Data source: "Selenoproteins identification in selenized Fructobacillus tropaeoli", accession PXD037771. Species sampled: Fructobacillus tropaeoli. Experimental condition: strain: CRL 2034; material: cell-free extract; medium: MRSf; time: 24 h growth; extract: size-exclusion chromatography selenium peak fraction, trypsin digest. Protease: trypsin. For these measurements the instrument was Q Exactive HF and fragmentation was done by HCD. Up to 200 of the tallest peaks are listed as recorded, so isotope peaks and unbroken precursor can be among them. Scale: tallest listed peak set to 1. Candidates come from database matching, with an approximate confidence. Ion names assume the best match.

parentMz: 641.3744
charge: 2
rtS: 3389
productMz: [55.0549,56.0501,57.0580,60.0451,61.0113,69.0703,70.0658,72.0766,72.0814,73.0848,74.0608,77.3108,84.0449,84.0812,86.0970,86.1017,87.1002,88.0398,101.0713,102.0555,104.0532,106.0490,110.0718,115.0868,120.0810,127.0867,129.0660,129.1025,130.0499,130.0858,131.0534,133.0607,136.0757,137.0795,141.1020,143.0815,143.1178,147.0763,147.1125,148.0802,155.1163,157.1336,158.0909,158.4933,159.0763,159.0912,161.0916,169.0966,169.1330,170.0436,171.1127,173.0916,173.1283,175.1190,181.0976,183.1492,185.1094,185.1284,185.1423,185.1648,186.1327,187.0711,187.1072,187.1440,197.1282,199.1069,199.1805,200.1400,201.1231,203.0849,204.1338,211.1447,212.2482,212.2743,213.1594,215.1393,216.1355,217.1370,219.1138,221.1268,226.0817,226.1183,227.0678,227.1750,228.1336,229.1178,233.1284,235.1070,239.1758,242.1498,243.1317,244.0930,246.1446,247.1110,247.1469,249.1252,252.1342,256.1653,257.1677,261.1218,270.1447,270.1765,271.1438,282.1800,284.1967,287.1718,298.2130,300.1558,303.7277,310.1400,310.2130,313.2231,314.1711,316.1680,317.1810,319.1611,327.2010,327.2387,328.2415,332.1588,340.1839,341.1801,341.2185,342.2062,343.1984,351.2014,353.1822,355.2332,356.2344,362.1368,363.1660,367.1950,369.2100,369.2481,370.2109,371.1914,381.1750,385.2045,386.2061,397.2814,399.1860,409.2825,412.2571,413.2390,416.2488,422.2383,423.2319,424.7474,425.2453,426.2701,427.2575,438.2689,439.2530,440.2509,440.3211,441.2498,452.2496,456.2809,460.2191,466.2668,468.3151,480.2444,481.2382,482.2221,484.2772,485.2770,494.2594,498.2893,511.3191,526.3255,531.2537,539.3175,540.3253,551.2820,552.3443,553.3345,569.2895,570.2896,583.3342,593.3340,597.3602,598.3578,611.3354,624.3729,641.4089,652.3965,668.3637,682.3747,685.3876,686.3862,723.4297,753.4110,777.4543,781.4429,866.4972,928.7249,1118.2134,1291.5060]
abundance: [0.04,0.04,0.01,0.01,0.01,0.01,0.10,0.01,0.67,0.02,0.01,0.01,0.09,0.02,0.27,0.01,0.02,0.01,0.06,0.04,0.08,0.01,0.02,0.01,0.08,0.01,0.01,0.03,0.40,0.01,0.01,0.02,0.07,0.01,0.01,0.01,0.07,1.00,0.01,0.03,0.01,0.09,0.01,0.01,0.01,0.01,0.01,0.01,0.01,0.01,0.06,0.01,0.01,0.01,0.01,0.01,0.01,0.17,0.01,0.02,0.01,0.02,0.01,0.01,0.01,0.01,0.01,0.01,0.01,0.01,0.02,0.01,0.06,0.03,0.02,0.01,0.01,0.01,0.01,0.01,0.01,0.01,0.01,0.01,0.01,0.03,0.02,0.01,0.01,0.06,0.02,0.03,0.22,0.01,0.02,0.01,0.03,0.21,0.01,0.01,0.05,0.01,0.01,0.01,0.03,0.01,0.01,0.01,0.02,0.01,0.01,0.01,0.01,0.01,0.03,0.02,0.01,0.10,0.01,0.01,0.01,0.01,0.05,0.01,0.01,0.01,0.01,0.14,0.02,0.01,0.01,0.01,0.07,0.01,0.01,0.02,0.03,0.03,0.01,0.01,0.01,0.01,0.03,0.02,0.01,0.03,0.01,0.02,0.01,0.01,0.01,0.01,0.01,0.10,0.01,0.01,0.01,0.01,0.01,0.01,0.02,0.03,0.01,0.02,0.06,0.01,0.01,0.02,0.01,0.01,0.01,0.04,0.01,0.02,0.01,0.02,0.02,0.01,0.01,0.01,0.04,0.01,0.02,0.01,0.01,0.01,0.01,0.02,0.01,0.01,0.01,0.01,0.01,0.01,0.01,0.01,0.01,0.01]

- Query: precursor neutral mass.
  1280.734 Da, where the mass equals 2 times (m/z − 1.00728).

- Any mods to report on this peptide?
  No reportable modification.

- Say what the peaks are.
  - y1, 147.0763
- y2, 246.1446
- y3, 317.1810
- y4, 416.2488
- y7, 685.3876
- b2, 185.1284
- b3, 256.1653
- b4, 355.2332
- b5, 468.3151
- b6, 597.3602
- b9, 866.4972
- y1-H2O, 129.0660
- y1-NH3, 130.0499
- y2-H2O, 228.1336
- y2-NH3, 229.1178
- y3-NH3, 300.1558
- y7-NH3, 668.3637
- b8-H2O, 777.4543
- a2, 157.1336
- a4, 327.2387
- a5, 440.3211
- int. AA-CO, 115.0868
- int. AA, 143.0815
- int. AV-CO, 143.1178
- int. AV, 171.1127
- int. TA, 173.0916
- int. PT-H2O, 181.0976
- int. VI-CO, 185.1648
- int. PT, 199.1069
- int. VI, 213.1594
- int. IE-CO, 215.1393
- int. AAV, 242.1498
- int. IE, 243.1317
- int. PTA-H2O, 252.1342
- int. PTA, 270.1447
- int. AVI, 284.1967
- int. IEP, 340.1839
- int. AVAV, 341.2185
- int. TAVA, 343.1984
- int. PTAV, 369.2100
- int. EPTA, 399.1860
- int. AVIE, 413.2390
- int. VIEP, 439.2530
- int. PTAVA, 440.2509
- int. PTAVAV, 539.3175
- imm P, 70.0658
- imm V, 72.0814
- imm T, 74.0608
- imm E-H2O, 84.0449
- imm L/I, 86.0970
- imm Q, 101.0713
- imm E, 102.0555
- imm V isotope, 73.0848
- imm L/I isotope, 87.1002
- y1-NH3 isotope, 131.0534
- y1 isotope, 148.0802
- b2 isotope, 186.1327
- y2 isotope, 247.1469
- b3 isotope, 257.1677
- a4 isotope, 328.2415
- b4 isotope, 356.2344
- int. PTAV isotope, 370.2109
- int. PTAVA isotope, 441.2498
- int. PTAVAV isotope, 540.3253
- b6 isotope, 598.3578
- y7 isotope, 686.3862

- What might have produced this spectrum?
  LAAVIEPTAVAVQ (0.99)